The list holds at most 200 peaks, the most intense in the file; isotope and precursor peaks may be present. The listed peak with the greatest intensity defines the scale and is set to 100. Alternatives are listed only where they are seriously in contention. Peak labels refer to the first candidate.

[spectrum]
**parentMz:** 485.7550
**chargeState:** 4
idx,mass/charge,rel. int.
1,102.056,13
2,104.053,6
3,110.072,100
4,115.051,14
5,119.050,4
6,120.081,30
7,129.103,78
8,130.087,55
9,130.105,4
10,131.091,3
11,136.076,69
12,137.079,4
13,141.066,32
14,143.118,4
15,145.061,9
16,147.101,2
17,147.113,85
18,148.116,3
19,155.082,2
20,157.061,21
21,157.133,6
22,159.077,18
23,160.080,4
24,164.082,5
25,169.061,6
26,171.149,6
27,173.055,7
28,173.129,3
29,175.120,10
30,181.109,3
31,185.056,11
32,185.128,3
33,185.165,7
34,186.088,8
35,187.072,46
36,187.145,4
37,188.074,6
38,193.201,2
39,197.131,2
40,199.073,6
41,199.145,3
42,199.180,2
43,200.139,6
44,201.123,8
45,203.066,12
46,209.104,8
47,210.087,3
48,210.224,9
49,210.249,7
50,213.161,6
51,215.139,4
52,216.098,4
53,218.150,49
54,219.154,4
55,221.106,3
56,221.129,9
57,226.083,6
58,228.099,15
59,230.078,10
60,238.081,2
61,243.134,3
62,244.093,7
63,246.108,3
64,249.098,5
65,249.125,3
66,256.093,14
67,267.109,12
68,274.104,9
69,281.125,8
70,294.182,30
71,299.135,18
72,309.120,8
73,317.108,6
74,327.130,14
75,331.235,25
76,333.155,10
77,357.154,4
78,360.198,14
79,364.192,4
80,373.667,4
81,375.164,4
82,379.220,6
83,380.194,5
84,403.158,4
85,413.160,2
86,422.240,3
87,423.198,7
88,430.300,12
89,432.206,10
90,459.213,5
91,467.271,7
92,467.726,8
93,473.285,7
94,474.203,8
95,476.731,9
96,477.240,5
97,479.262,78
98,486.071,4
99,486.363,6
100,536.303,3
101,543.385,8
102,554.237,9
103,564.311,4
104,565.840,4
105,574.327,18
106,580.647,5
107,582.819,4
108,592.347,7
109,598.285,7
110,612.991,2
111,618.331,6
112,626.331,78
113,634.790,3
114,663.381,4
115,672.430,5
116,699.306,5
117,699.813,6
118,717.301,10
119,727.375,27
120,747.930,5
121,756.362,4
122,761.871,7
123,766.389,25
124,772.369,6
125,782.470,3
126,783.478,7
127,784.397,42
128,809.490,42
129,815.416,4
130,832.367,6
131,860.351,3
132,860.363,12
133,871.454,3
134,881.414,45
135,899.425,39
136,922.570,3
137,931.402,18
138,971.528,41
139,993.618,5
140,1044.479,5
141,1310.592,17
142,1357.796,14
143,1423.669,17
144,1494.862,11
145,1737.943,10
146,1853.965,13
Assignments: 102.056 is imm E, 110.072 is imm H, 129.103 is y1-H2O, 130.087 is y1-NH3, 130.105 is y1-H2O M+1, 131.091 is y1-NH3 M+1, 147.113 is y1, 148.116 is y1 M+1, 185.056 is b2-H2O, 200.139 is y2-H2O, 201.123 is y2-NH3, 203.066 is b2, 218.150 is y2, 219.154 is y2 M+1, 317.108 is b3, 331.235 is y3, 380.194 is int. IHE, 423.198 is int. EHGV, 430.300 is y4, 474.203 is b9++, 479.262 is int. HELV, 543.385 is y5, 565.840 is y10++, 592.347 is y11-H2O++, 618.331 is y17+++, 634.790 is b12++, 672.430 is y6, 699.306 is b13++, 699.813 is b13++ M+1, 747.930 is y14++, 809.490 is y7, 922.570 is y8, 993.618 is y9, 1357.796 is y13, 1494.862 is y14, 1737.943 is y16
Proposed peptides:
#1 SN[+0.9840]NEHGVAHAIHELVLAK (95%)
PTMs: deamidation on N2; Elemental formula: C84H134N26O27; Precursor mass error: -0.1 ppm; Cleavages seen: 15 of 17; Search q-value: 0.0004; Protein match: Putative phosphatase YxeH (yxeH, P54947); Species: Bacillus subtilis; Neutral mass: 1938.991 Da; Order taken from the database: G6-A8

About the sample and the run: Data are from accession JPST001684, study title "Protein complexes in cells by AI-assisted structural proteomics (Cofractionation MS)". Material from Bacillus subtilis subsp. subtilis str. 168 was analysed. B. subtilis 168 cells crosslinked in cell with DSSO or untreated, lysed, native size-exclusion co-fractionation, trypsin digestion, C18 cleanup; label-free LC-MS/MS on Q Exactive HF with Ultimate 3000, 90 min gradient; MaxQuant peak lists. Sample details: strain: 168. The proteins had been digested by trypsin.